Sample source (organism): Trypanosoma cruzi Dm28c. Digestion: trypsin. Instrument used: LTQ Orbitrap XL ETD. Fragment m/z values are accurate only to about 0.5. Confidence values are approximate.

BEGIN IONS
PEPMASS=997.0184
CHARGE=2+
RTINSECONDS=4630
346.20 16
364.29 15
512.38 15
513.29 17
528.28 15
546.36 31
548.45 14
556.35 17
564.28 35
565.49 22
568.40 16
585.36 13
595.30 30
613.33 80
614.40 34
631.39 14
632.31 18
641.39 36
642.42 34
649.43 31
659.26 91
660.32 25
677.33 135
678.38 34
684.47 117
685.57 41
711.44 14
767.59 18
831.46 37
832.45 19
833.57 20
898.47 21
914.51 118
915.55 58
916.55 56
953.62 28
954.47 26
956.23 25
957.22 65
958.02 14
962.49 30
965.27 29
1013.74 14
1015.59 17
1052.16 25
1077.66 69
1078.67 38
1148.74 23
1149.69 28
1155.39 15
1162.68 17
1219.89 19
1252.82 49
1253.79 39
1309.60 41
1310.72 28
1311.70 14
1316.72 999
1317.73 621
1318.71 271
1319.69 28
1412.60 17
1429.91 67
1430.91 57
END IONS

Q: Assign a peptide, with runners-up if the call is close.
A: M(ox)ESSLIPAAVFM(ox)PWLLR (0.99)

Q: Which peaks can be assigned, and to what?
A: b5-H2O = 546.36; b5 = 564.28; a6 = 649.43; b6-H2O or y11^2 = 659.26; b6 = 677.33; b6 iso1 = 678.38; y5 = 684.47; y5 iso1 = 685.57; y6 = 831.46; y6 iso1 = 832.45; b9-H2O = 898.47; y16-H2O^2 = 914.51; b10 = 1015.59; y8 = 1077.66; y8 iso1 = 1078.67; y9 = 1148.74; b12 = 1309.60; b12 iso1 = 1310.72; y11 = 1316.72; y11 iso1 = 1317.73; y12 = 1429.91; y12 iso1 = 1430.91

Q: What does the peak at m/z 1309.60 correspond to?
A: You are looking at b12 at m/z 1309.60, which corresponds to the first 12 residues (MESSLIPAAVFM), charge 1+.

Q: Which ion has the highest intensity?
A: Ion y11 is the peak at m/z 1316.72: the last 11 residues (PAAVFMPWLLR), charge 1+.